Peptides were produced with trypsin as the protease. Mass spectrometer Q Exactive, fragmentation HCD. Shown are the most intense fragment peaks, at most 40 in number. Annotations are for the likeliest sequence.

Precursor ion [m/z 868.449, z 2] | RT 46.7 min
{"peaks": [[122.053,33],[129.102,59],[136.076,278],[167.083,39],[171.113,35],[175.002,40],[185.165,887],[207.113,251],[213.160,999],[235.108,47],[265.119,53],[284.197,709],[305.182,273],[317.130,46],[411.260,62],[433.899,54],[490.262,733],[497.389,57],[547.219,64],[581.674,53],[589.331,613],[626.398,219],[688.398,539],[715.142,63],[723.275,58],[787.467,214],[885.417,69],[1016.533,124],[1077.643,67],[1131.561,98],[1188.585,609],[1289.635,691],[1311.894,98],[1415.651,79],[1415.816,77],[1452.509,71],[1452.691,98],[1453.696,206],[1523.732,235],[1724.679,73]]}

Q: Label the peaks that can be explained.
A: 305.182 -> y(3) +SAK, 490.262 -> y(5) +GQ, 589.331 -> y(6) +V, 688.398 -> y(7) +V, 787.467 -> y(8) +V, 1016.533 -> y(10) +ND, 1131.561 -> y(11) +D, 1188.585 -> y(12) +G, 1289.635 -> y(13) +T, 1452.691 -> y(14) +Y, 1523.732 -> y(15) +A, 213.160 -> b(2) +IV, 284.197 -> b(3) +A, 129.102 -> y(1)-18, 185.165 -> a(2), 171.113 -> VA internal, 207.113 -> AY-28 internal, 235.108 -> AY internal, 265.119 -> YT internal, 136.076 -> immonium Y

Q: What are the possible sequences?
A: IVAYTGDNDVVVGQSAK
Probability correct: 99%

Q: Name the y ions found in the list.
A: y3, y5, y6, y7, y8, y10, y11, y12, y13, y14 and y15.

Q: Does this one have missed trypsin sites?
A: Zero missed sites.